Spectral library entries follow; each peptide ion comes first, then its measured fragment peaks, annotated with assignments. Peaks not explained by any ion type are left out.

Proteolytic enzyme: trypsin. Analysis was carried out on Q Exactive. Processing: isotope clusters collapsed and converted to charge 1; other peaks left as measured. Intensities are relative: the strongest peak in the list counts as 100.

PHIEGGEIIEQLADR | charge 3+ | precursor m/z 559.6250
101.0713   9% (imm. Q),
102.0555   15% (imm. E),
110.0713   19% (imm. H),
157.1337   9% (int(LA-CO)),
158.0922   9% (y1-NH3),
175.1188   77% (y1),
181.0964   2% (y3++),
185.1285   2% (int(LA)),
187.0711   5% (int(EG)),
199.1800   8% (int(II-CO)),
207.1241   3% (a2),
215.1388   15% (int(IE-CO)),
223.1548   5% (int(HI-CO)),
227.1744   6% (int(II)),
235.1190   54% (b2),
240.0976   17% (int(EQ-H2O)),
243.1337   22% (int(IE)),
244.0933   3% (int(EGG)),
251.1480   10% (int(HI)),
258.1086   8% (int(EQ)),
273.1186   6% (y2-NH3),
290.1457   16% (y2),
292.6616   8% (y5-H2O++),
344.1556   5% (y3-NH3),
348.2042   7% (b3),
353.1829   5% (int(IEQ-H2O)),
360.6707   5% (b7++),
361.1823   54% (y3),
371.1927   5% (int(IEQ)),
457.2372   2% (y4-NH3),
474.2666   41% (y4),
477.2437   8% (b4),
534.2618   2% (b5),
563.2950   5% (y10-H2O++),
584.3117   7% (y5-H2O),
585.2966   17% (y5-NH3),
591.2837   9% (b6),
602.3243   47% (y5),
692.3323   13% (a7),
713.3505   19% (y6-H2O),
720.3285   100% (b7),
731.3672   92% (y6),
805.4163   14% (a8),
833.4135   71% (b8),
844.4472   22% (y7),
946.4899   11% (b9)
Reliability: secure

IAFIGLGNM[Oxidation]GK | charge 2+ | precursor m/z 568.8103
120.0804   100% (imm. F),
129.1021   4% (y1-H2O),
143.1171   3% (int(IG-CO)),
147.1122   3% (y1),
157.1326   29% (a2),
171.1123   3% (int(IG)),
185.1275   52% (b2),
191.1173   7% (int(AF-CO)),
204.1331   7% (y2),
219.1116   4% (int(AF)),
233.1639   37% (int(FI-CO)),
261.1584   7% (int(FI)),
318.1788   4% (int(FIG)),
319.1051   3% (int(GNM[Oxidation])),
332.1953   25% (b3),
351.1672   11% (y3),
389.2151   2% (int(AFIG)),
458.2322   15% (y5-CH4SO),
465.2055   4% (y4),
522.2314   17% (y5),
571.3127   7% (y6-CH4SO),
628.3373   44% (y7-CH4SO),
635.3113   8% (y6),
692.3354   59% (y7),
805.4238   10% (y8),
1023.5262   2% (y10)
Reliability: secure

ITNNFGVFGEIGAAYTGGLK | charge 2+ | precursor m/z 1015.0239
120.0809   80% (imm. F),
129.1023   69% (y1-H2O),
130.0863   27% (y1-NH3),
136.0755   87% (imm. Y),
143.1177   58% (int(IG-CO)),
147.1128   60% (y1),
171.1127   60% (int(IG)),
187.1440   19% (a2),
197.1278   18% (b2-H2O),
215.1390   27% (b2),
216.0977   46% (int(TN)),
228.1341   23% (int(GGL)),
229.0931   52% (int(NN)),
234.1232   12% (int(NF-CO)),
262.1165   20% (int(NF)),
300.1547   15% (int(GEI)),
311.1713   22% (b3-H2O),
319.1387   19% (int(NFG)),
322.1399   15% (int(YTG)),
329.1808   17% (b3),
330.1404   35% (int(TNN)),
374.2396   50% (y4),
376.1585   23% (int(NNF)),
426.1970   16% (b4-NH3),
433.1803   18% (int(NNFG)),
443.2260   27% (b4),
475.2863   80% (y5),
477.2079   26% (int(TNNF)),
573.2697   17% (b5-NH3),
590.2919   28% (b5),
630.2867   18% (b6-NH3),
638.3490   52% (y6),
709.3821   40% (y7),
729.3551   13% (b7-NH3),
780.4261   16% (y8),
837.4449   100% (y9),
950.5352   50% (y10),
1136.5909   81% (y12),
1283.6554   98% (y13),
1439.7578   43% (y15)
Reliability: secure

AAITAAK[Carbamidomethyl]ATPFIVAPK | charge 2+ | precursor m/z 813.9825
115.0862   5% (a2),
120.0806   27% (imm. F),
129.1017   36% (y1-H2O),
130.0855   9% (y1-NH3),
141.1016   14% (int(AP-CO)),
143.0809   8% (b2),
147.1124   27% (y1),
155.0817   3% (int(TA-H2O)),
169.0965   16% (int(AP)),
173.0914   8% (int(TA)),
185.1629   6% (int(IV-CO)),
187.1435   4% (int(IT-CO)),
197.1272   6% (int(IT-H2O)),
199.1069   5% (int(TP)),
213.1593   6% (int(IV)),
215.1391   11% (int(IT)),
217.1329   6% (int(PF-CO)),
226.1174   7% (int(TAA-H2O)),
226.1538   20% (y2-H2O),
244.1284   5% (int(TAA)),
244.1646   100% (y2),
245.1272   10% (int(PF)),
256.1629   14% (b3),
268.1647   6% (int(VAP)),
315.2017   35% (y3),
339.2003   15% (b4-H2O),
357.2114   11% (b4),
358.2098   11% (int(PFI)),
410.2370   10% (b5-H2O),
414.2694   6% (y4),
428.2484   5% (b5),
429.2462   7% (int(TAAK[Carbamidomethyl])),
455.2578   4% (int(K[Carbamidomethyl]ATP)),
481.2737   3% (b6-H2O),
499.2885   4% (b6),
550.8043   3% (b11++),
564.8342   4% (y10++),
600.3583   4% (y11++),
635.8791   5% (y12++),
686.3988   8% (y13++),
755.4340   12% (b8),
771.4691   15% (y7),
838.4673   4% (b9-H2O),
856.4819   29% (b9),
872.5132   12% (y8),
943.5536   25% (y9),
1100.5953   10% (b11),
1128.6586   16% (y10),
1199.6948   11% (y11),
1213.6978   4% (b12),
1270.7491   2% (y12)
Reliability: probable